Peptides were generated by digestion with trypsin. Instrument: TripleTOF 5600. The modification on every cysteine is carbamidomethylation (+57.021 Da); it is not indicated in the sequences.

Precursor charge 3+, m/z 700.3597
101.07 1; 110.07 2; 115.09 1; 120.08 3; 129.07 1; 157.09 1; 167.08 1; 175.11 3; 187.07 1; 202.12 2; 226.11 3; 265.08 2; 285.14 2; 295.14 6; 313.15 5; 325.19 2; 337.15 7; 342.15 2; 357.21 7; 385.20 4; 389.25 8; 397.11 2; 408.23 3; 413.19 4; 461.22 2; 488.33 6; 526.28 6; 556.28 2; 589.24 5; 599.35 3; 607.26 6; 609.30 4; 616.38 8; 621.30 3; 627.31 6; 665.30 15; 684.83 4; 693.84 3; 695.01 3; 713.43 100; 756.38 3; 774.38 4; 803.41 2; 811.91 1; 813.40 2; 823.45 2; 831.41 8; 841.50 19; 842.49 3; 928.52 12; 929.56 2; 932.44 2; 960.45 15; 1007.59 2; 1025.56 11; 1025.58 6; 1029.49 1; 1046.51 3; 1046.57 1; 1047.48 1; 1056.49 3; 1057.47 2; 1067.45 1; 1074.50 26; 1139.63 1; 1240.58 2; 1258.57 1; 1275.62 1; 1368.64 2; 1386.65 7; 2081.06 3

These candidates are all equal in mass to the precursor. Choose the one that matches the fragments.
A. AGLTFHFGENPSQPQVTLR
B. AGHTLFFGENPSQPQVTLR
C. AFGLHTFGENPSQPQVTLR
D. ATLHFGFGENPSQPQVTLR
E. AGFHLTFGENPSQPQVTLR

Answer: E

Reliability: very high
Marked peaks: 713.43: y6, 1074.50: b10, 841.50: y7, 960.45: b9, 928.52: y8, 831.41: b8, 389.25: y3, 616.38: y5, 357.21: y6²⁺, 1386.65: b13, 1025.58: y9, 526.28: b5, 488.33: y4, 295.14: int(PSQ-H2O), 313.15: int(PSQ), 684.83: b13-H2O²⁺, 774.38: b7, 609.30: b6-H2O, 413.19: b4, 756.38: b7-H2O, 120.08: imm F, 1046.51: a10, 599.35: y5-NH3, 1056.49: b10-H2O, 1368.64: b13-H2O, 342.15: int(GFH), 325.19: int(PQV), 1057.47: b10-NH3, 1240.58: b12-H2O, 110.07: imm H, 813.40: b8-H2O, 129.07: b2, 1139.63: y10, 1258.57: b12